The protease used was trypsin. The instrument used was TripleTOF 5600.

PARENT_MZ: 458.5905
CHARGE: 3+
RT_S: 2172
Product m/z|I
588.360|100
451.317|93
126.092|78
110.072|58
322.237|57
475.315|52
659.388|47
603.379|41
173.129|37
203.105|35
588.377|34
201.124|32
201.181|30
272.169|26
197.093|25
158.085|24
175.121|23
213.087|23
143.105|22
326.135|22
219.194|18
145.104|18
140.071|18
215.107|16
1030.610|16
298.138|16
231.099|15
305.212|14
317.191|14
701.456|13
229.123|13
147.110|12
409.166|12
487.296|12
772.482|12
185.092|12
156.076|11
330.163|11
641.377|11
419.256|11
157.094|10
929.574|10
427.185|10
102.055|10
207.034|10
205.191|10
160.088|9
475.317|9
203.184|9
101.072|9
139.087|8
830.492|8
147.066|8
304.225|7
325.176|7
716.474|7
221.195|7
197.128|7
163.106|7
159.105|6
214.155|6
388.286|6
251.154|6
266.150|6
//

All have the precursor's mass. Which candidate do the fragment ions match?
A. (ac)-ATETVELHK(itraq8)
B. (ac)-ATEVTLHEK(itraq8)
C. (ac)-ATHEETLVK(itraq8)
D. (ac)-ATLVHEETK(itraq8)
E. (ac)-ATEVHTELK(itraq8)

A - (ac)-ATETVELHK(itraq8).

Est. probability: 99%
Explained peaks:
| m/z | ion |
|---|---|
| 451.317 | y1 +K(itraq8) |
| 588.377 | y2 +H |
| 701.456 | y3 +L |
| 830.492 | y4 +E |
| 929.574 | y5 +V |
| 1030.610 | y6 +T |
| 197.093 | b2-H2O |
| 326.135 | b3-H2O |
| 427.185 | b4-H2O |
| 330.163 | int(ETV) |
| 102.055 | imm. E |
| 110.072 | imm. H |
| 305.212 | whole tag |